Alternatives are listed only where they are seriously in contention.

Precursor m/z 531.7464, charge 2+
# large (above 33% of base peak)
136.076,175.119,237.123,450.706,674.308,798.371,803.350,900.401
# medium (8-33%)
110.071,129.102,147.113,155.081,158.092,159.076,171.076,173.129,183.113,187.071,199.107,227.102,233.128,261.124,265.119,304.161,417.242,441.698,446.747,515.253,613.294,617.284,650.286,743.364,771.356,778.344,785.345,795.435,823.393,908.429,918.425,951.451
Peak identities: 175.12 [y1] | 613.29 [y5] | 798.37 [y7] | 265.12 [b2] | 158.09 [y1-NH3] | 237.12 [a2] | 136.08 [immonium Y]
Possible sequences:
1. TYGQSTYSR (confidence 90%)
Modified residues: none
Formula: C45H67N13O17
Monoisotopic mass: 1061.4778 Da
Precursor mass error: +0.4 ppm
Share of listed intensity explained: 26%
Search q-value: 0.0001
Source protein: 26S proteasome regulatory subunit 7 (PSMC2, Q5E9F9)
Taxon: Bos taurus
Neutral mass: 1061.478 Da
Stretches of unproven order: T1-Y2, G3-Q4, S5-S8

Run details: The sample was prepared from Bos taurus. Experimental condition: strain: Holstein; material: rumen epithelium. Proteolytic enzyme: trypsin. Spectra were recorded on Q Exactive HF using HCD fragmentation.